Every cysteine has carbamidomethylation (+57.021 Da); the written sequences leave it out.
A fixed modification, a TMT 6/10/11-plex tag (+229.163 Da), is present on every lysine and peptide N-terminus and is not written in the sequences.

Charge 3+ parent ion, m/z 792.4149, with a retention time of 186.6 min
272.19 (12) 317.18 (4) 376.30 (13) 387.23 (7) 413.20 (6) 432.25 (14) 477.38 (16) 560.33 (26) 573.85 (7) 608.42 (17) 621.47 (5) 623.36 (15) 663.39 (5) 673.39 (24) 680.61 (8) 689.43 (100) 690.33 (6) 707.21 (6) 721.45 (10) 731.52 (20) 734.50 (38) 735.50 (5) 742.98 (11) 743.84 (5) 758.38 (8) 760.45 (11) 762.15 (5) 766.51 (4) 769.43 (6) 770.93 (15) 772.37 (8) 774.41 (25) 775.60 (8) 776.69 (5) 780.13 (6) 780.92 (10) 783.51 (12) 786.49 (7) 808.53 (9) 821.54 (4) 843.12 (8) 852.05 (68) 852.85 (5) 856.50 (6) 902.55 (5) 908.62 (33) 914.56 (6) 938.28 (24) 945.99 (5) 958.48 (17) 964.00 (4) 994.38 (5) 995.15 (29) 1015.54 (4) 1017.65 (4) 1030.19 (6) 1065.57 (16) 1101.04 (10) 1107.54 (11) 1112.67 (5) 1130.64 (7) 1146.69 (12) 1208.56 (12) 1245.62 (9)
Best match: YVQ[+0.9840]LPADEVDTQLLQDAAR 95%
PTMs: deamidation on Q3
Chemical formula: C101[13C]4H168N25[15N]O36
Monoisotopic mass: 2374.2219 Da
Precursor error: +0.4 ppm
Intensity explained: 42%
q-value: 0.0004
Order taken from the database: Y1-Q3, P5-A6, Q12-L13
Assignments: 317.18 -> y(3), 432.25 -> y(4), 560.33 -> y(5), 673.39 -> y(6), 914.56 -> y(8), 1015.54 -> y(9), 1130.64 -> y(10), 821.54 -> y(15)(2+), 621.47 -> b(3), 734.50 -> b(4), 902.55 -> b(6), 1017.65 -> b(7), 1146.69 -> b(8), 1245.62 -> b(9), 623.36 -> b(9)(2+), 731.52 -> b(11)(2+), 852.05 -> b(13)(2+), 908.62 -> b(14)(2+), 1030.19 -> b(16)(2+), 1065.57 -> b(17)(2+), 1101.04 -> b(18)(2+), 769.43 -> y(7)-17, 843.12 -> b(13)-18(2+), 735.50 -> b(4) 13C

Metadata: Derived from Homo sapiens. Recorded for this sample: run type: fraction series; strain: Jurkat; material: cells; health: T-cell acute lymphoblastic leukemia cell line; time: 4 hours; tmt channels: vehicle (DMSO) x3, ALV1 1 µM, ALV2 1 µM; fraction: 21. Digestion protease: trypsin. Peptides were fragmented with CID and the spectra were recorded on Orbitrap Fusion Lumos. Fragment tolerance: 0.5 m/z.